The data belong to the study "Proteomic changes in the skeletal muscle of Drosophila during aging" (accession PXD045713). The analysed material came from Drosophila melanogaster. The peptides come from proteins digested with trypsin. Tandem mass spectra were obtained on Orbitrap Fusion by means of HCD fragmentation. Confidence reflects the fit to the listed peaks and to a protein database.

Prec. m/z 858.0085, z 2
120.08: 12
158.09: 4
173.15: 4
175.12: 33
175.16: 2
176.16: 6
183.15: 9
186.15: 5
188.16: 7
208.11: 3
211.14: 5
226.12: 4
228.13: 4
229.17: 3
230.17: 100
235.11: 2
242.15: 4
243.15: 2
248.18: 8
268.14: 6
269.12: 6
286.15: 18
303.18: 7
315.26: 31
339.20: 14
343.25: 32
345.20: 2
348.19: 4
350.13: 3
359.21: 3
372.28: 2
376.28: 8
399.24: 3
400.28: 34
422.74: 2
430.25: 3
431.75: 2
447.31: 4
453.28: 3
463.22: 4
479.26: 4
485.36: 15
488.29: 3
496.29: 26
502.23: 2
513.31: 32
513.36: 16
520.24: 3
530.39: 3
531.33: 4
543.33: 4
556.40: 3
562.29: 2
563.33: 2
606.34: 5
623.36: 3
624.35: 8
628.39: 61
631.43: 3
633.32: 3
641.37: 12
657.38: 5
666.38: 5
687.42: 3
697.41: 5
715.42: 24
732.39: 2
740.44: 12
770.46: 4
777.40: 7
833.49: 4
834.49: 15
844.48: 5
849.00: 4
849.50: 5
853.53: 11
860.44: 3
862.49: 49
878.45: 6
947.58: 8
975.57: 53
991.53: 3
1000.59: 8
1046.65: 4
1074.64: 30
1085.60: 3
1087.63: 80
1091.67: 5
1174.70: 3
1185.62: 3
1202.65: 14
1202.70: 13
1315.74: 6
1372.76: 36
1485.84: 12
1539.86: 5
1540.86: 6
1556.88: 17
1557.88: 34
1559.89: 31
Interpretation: (tmt)-LGIDSFLVQPIQR (0.99)
Modified residues: a TMT 6/10/11-plex tag on the N-terminus | Formula: C76[13C]4H132N19[15N]O21 | Mass error: +2.6 ppm | Bond coverage: 11 of 12 | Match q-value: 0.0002 | Precursor neutral mass: 1714.002 Da | Order taken from the database: P10-I11
Peak identities:
- 175.12: y1
- 303.18: y2
- 513.31: y4
- 641.37: y5
- 740.44: y6
- 853.53: y7
- 1000.59: y8
- 1087.63: y9
- 1202.65: y10
- 1315.74: y11
- 1372.76: y12
- 343.25: b1
- 400.28: b2
- 513.36: b3
- 628.39: b4
- 715.42: b5
- 862.49: b6
- 975.57: b7
- 1074.64: b8
- 1202.70: b9
- 158.09: y1-NH3
- 286.15: y2-NH3
- 399.24: y3-NH3
- 496.29: y4-NH3
- 624.35: y5-NH3
- 1185.62: y10-NH3
- 697.41: b5-H2O
- 844.48: b6-H2O
- 315.26: a1
- 372.28: a2
- 485.36: a3
- 687.42: a5
- 834.49: a6
- 947.58: a7
- 1046.65: a8
- 1174.70: a9
- 849.00: prec-H2O++
- 849.50: prec-NH3++
- 183.15: PI-CO internal
- 211.14: PI internal
- 226.12: QP internal
- 228.13: VQ internal
- 235.11: SF internal
- 242.15: IQ internal
- 339.20: QPI internal
- 348.19: SFL internal
- 350.13: DSF internal
- 463.22: IDSF internal
- 488.29: FLVQ internal
- 120.08: immonium F
- 230.17: intact tag